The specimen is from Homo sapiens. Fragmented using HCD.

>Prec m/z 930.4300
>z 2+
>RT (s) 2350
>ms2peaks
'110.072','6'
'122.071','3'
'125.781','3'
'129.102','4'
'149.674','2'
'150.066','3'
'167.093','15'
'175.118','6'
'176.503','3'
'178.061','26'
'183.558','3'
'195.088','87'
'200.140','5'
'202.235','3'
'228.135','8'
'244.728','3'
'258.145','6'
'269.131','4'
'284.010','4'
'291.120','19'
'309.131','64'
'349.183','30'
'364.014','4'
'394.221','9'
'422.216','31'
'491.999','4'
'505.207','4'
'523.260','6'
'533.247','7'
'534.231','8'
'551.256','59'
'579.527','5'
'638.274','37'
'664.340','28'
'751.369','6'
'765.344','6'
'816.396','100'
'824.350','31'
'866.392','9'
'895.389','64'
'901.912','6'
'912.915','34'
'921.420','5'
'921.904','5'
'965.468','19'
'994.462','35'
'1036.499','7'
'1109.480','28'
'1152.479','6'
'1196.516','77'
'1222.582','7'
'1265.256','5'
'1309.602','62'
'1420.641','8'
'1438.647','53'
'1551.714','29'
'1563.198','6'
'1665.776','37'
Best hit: GHNLEISDVAWSSDSSR (secure, 99%)
Elemental formula: C77H118N24O30
Calculated mass: 1858.8446 Da
Intensity explained: 79%
Cleavages seen: 14 of 16
Source protein: WD repeat-containing protein 5B (WDR5B, Q86VZ2)
Location: 81-97
Precursor neutral mass: 1858.845 Da
Peak identities:
m/z 110.072: H immonium
m/z 167.093: a2
m/z 175.118: y1
m/z 195.088: b2
m/z 200.140: int. NL-CO
m/z 228.135: int. NL
m/z 291.120: b3-H2O
m/z 309.131: b3
m/z 349.183: y3
m/z 394.221: a4
m/z 422.216: b4
m/z 523.260: a5
m/z 533.247: b5-H2O
m/z 534.231: b5-NH3
m/z 551.256: b5
m/z 638.274: y6
m/z 664.340: b6
m/z 751.369: b7
m/z 824.350: y7
m/z 866.392: b8
m/z 895.389: y8
m/z 901.912: y16++
m/z 921.420: prec-H2O++
m/z 921.904: prec-NH3++
m/z 965.468: b9
m/z 994.462: y9
m/z 1036.499: b10
m/z 1109.480: y10
m/z 1196.516: y11
m/z 1222.582: b11
m/z 1309.602: b12
m/z 1420.641: y13-H2O
m/z 1438.647: y13
m/z 1551.714: y14
m/z 1665.776: y15